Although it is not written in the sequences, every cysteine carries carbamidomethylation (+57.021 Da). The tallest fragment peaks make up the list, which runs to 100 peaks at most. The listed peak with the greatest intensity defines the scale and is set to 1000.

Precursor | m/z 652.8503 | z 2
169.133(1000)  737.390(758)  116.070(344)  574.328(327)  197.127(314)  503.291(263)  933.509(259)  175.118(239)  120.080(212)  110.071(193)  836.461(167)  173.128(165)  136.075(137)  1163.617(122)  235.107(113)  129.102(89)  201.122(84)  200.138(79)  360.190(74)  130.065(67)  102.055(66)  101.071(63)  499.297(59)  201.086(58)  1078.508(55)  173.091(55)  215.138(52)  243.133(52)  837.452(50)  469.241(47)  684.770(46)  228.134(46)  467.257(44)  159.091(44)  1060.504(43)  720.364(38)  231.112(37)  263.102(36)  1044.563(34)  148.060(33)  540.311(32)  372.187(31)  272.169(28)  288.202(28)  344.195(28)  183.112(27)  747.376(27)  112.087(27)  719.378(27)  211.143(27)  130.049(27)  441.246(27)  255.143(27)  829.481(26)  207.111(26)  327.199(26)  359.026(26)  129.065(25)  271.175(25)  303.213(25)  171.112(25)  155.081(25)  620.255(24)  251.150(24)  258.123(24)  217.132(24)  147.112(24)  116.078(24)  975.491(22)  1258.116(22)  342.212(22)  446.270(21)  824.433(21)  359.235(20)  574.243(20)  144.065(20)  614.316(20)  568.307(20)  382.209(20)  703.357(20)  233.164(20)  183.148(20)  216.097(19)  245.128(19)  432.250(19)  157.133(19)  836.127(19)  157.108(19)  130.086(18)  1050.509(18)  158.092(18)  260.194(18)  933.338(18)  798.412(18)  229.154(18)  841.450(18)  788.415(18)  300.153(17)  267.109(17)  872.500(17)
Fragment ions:
mz,ion
175.118,y1+
288.202,y2+
359.235,y3+
446.270,y4+
503.291,y5+
574.328,y6+
737.390,y7+
836.461,y8+
933.509,y9+
467.257,y9++
372.187,b3+
469.241,b4+
568.307,b5+
157.108,y1-H2O+
158.092,y1-NH3+
271.175,y2-NH3+
342.212,y3-NH3+
719.378,y7-H2O+
720.364,y7-NH3+
360.190,y7-H2O++
231.112,a2+
344.195,a3+
441.246,a4+
216.097,internal-AGS
101.071,Imm-Q
112.087,Imm-R-NH3
120.080,Imm-F
136.075,Imm-Y
Proposed peptide: [Gln->pyro-Glu]-QFLPVYAGSAIR
Confidence in the match: 99%
PTMs: cyclisation to pyroglutamate on the N-terminus
Elemental formula: C62H93N15O16
Calculated mass: 1303.6925 Da
Precursor error: -4.9 ppm
Protein's organism: Nitrospira moscoviensis

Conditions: The sample comes from Nitrospira moscoviensis. Conditions of this sample: run type: fraction series; strain: M-1; genome: NZ_CP011801.1; material: cells; medium: NOB mineral salts medium with nitrite; setting: membrane bioreactor, steady state; extract: soluble protein fraction, high pH reversed-phase fractionated; fraction: high pH fraction 6. The peptides result from digestion with trypsin. The measurements were made on Q Exactive.